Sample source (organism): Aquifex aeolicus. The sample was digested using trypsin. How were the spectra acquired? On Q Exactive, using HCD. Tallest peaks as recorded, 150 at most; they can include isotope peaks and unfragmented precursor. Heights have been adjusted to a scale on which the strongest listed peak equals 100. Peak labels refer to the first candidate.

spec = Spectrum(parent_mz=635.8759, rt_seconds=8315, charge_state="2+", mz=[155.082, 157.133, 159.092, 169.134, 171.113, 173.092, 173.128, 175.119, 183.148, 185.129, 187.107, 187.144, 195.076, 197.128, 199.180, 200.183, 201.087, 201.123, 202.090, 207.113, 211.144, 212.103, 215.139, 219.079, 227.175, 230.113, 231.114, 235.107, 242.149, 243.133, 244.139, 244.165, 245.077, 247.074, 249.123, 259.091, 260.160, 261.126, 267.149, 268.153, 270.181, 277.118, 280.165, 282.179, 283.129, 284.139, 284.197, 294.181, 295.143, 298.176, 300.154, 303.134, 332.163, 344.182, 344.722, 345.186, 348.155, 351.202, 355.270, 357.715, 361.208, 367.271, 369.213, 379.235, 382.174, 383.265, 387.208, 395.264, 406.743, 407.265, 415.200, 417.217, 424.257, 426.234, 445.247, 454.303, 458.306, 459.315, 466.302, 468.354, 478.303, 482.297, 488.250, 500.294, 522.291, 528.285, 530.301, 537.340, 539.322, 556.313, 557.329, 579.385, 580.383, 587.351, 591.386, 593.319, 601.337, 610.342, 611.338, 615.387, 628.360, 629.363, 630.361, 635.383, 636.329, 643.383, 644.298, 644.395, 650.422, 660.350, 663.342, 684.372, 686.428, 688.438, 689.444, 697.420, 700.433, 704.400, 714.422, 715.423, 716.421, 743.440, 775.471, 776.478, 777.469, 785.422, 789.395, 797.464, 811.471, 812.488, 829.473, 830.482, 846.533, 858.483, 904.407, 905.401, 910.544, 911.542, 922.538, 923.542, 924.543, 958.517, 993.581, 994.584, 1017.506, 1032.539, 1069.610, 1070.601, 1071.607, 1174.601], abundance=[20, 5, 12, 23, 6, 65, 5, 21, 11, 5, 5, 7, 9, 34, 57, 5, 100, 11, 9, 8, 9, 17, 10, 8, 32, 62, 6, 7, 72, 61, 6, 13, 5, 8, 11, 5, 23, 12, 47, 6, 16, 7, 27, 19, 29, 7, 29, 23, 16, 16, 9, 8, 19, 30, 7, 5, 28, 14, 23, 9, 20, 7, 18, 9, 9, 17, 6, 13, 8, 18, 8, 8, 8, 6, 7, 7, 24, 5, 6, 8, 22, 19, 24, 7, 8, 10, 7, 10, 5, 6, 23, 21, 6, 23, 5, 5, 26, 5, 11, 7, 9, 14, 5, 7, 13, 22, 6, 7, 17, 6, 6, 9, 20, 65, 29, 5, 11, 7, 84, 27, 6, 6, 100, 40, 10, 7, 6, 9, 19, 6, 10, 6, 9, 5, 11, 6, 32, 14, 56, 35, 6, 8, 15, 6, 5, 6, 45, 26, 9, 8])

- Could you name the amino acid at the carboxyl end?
  Leucine or isoleucine, L/I.

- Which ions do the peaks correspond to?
  199.180	a2
200.183	a2 iso1
227.175	b2
242.149	y2-H2O
243.133	y2-NH3
244.139	y2-NH3 iso1
260.160	y2
270.181	int(LGV)
280.165	int(PVT-H2O)
284.197	b3
298.176	int(PVT)
332.163	int(LM(ox)A)
344.182	y3-NH3
345.186	y3-NH3 iso1
355.270	a4
361.208	y3
369.213	int(APVT)
383.265	b4
415.200	int(M(ox)APV)
417.217	int(GVLM(ox))
426.234	int(PVTQ)
539.322	y5-H2O
557.329	y5
579.385	b6-CH4SO
580.383	b6-CH4SO iso1
611.338	y6-NH3
615.387	a6
628.360	y6
643.383	b6
650.422	b7-CH4SO
686.428	a7
714.422	b7
715.423	b7 iso1
716.421	b7 iso2
811.471	b8
910.544	b9
911.542	b9 iso1
993.581	b10-H2O
994.584	b10-H2O iso1

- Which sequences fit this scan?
  LLGVLM(ox)APVTQL 0.99